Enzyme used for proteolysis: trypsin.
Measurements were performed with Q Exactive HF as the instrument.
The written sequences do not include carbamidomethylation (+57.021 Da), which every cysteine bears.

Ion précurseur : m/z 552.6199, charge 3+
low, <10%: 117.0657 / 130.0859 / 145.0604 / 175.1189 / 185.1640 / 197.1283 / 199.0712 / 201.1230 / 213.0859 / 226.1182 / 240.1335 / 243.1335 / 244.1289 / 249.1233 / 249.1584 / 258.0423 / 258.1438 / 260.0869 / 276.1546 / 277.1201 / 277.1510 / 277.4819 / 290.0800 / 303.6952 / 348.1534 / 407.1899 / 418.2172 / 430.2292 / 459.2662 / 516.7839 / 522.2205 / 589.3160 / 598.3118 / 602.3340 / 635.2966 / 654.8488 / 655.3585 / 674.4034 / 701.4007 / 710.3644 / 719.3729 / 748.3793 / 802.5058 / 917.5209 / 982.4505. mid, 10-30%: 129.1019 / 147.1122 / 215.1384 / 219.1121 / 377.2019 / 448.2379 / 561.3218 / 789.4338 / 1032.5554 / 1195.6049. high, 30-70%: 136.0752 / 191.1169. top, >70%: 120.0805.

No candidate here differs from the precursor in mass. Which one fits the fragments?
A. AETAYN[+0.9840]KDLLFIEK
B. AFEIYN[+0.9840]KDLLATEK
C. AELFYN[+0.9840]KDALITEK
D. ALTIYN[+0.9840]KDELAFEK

Choose B, AFEIYN[+0.9840]KDLLATEK.

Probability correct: 0.99
What each peak is: 120.0805 is Imm-F; 129.1019 is y1-H2O+; 130.0859 is y1-NH3+; 136.0752 is Imm-Y; 147.1122 is y1+; 191.1169 is a2+; 215.1384 is internal EI-CO; 219.1121 is b2+; 243.1335 is internal EI; 244.1289 is internal N[+0.9840]K; 249.1584 is internal IY-CO; 258.1438 is y2-H2O+; 276.1546 is y2+; 277.1510 is internal IY; 348.1534 is b3+; 377.2019 is y3+; 407.1899 is internal YN[+0.9840]K; 430.2292 is y4-H2O+; 448.2379 is y4+; 459.2662 is y8++; 516.7839 is y9++; 522.2205 is internal YN[+0.9840]KD; 561.3218 is y5+; 598.3118 is y10++; 654.8488 is y11++; 674.4034 is y6+; 710.3644 is y12-H2O++; 719.3729 is y12++; 789.4338 is y7+; 917.5209 is y8+; 982.4505 is b8+; 1032.5554 is y9+; 1195.6049 is y10+